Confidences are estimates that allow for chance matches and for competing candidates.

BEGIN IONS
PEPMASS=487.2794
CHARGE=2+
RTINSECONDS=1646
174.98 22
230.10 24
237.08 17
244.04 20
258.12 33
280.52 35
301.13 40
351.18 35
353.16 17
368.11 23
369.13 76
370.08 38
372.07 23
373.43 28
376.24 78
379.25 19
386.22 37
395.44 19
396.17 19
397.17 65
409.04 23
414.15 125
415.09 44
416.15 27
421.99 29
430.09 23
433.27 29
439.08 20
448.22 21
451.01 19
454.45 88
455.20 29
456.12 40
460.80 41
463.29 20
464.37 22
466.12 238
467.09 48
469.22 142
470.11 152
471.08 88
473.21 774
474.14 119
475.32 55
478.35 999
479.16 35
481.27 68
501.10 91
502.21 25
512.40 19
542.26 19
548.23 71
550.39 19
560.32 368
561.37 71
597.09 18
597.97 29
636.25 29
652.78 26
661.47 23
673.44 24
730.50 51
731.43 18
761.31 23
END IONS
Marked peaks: 301.13 (b3) | 376.24 (y1) | 397.17 (b4-NH3) | 414.15 (b4) | 415.09 (b4 13C) | 473.21 (y2) | 474.14 (y2 13C) | 478.35 (prec-H2O 2+) | 501.10 (b5) | 502.21 (b5 13C) | 560.32 (y3) | 561.37 (y3 13C) | 673.44 (y4) | 730.50 (y5) | 731.43 (y5 13C)
Rank 1: QDGLSPK(+229.16) (0.95)
Modifications: a TMT 6/10/11-plex tag on K7
Elemental formula: C39[13C]4H73N10[15N]O14
Calculated mass: 972.5443 Da
Mass error: -0.1 ppm
Bond coverage: 5 of 6
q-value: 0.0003
Protein match: SH3 and PX domain-containing protein 2B (SH3PXD2B, A1X283)
Location: 716-722
Species: Homo sapiens
Observed mass: 972.544 Da
Order not fixed by the main ion series: Q1-D2

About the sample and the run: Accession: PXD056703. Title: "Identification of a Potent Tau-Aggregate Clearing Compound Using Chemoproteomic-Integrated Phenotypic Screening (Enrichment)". The specimen is from Homo sapiens. Sample conditions: strain: SH-SY5Y; material: cell lysate; extract: streptavidin enrichment of probe-labelled proteins. Digest: trypsin. Measured on Orbitrap Fusion Lumos (CID). Fragment m/z values are accurate only to about 0.5.